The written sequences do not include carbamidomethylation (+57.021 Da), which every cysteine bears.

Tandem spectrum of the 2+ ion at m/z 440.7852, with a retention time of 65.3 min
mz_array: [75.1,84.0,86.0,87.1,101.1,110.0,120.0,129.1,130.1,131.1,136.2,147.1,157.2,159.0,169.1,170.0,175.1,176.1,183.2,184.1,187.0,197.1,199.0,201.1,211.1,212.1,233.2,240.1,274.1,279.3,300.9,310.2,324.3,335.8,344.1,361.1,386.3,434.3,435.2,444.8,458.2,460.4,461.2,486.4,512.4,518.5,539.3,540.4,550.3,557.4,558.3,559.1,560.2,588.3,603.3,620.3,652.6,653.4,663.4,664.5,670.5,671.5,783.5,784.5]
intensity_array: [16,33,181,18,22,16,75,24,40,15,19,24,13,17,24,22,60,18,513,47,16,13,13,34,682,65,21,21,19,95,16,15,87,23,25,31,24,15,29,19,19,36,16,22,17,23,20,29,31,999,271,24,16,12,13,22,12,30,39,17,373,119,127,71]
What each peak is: 175.1 y1 +R, 361.1 y3 +SV, 460.4 y4 +V, 557.4 y5 +P, 279.3 y5 2+, 670.5 y6 +L, 335.8 y6 2+, 783.5 y7 +L, 211.1 b2 +PL, 324.3 b3 +L, 344.1 y3-NH3, 539.3 y5-H2O, 653.4 y6-NH3, 183.2 a2, 86.0 Imm-L/I, 558.3 y5 isotope, 671.5 y6 isotope, 784.5 y7 isotope
Interpretation: PLLPVSVR
Match confidence: firm
Mods: none
Cleavages seen: 6 of 7
Protein match: Mitofusin-2 (MFN2, O95140)
Location: 503-510
Neutral mass: 879.556 Da
Residues the ladder does not order: S6-V7

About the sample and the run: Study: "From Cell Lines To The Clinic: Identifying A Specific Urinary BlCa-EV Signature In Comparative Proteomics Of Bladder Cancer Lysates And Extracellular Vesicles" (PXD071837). Sample source (organism): Homo sapiens. Digestion protease: trypsin. Acquired on Orbitrap Eclipse with HCD. The fragment scans are low resolution (about ±0.5 m/z).